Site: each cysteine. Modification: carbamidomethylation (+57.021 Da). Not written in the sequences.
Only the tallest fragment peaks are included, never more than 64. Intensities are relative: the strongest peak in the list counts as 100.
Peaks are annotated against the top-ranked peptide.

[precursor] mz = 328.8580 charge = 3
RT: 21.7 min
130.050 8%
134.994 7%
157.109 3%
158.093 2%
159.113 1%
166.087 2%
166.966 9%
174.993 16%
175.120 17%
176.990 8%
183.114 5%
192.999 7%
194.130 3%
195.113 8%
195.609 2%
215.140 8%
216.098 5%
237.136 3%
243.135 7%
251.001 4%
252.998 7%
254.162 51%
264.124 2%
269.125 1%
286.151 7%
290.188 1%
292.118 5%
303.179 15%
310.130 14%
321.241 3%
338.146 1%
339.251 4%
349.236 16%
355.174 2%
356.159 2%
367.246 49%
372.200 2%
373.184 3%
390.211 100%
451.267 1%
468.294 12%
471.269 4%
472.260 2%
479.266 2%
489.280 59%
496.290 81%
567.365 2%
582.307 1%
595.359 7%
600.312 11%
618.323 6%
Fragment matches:
| m/z | ion |
|---|---|
| 157.11 | y1-H2O+ |
| 158.09 | y1-NH3+ |
| 175.12 | y1+ |
| 195.61 | y3++ |
| 215.14 | internal LE-CO |
| 216.10 | internal SQ |
| 237.14 | b2-NH3+ |
| 243.14 | internal LE |
| 254.16 | b2+ |
| 286.15 | y2-NH3+ |
| 303.18 | y2+ |
| 339.25 | a3+ |
| 349.24 | b3-H2O+ |
| 367.25 | b3+ |
| 372.20 | y3-H2O+ |
| 373.18 | y3-NH3+ |
| 390.21 | y3+ |
| 468.29 | a4+ |
| 471.27 | y4-H2O+ |
| 479.27 | b4-NH3+ |
| 489.28 | y4+ |
| 496.29 | b4+ |
| 567.37 | a5+ |
| 595.36 | b5+ |
| 600.31 | y5-H2O+ |
| 618.32 | y5+ |
Candidates: {"RPLEVSQR": "99%"}
Modifications: none; Chemical formula: C41H73N15O13; Calculated monoisotopic mass: 983.5512 Da; Matched intensity: 80%; Bond coverage: 6 of 7; From protein: Receptor-type tyrosine-protein phosphatase U (PTPRU, Q92729); Neutral mass: 983.552 Da

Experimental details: The biological source of the sample is Homo sapiens. Proteins were digested with trypsin. Fragmentation: HCD.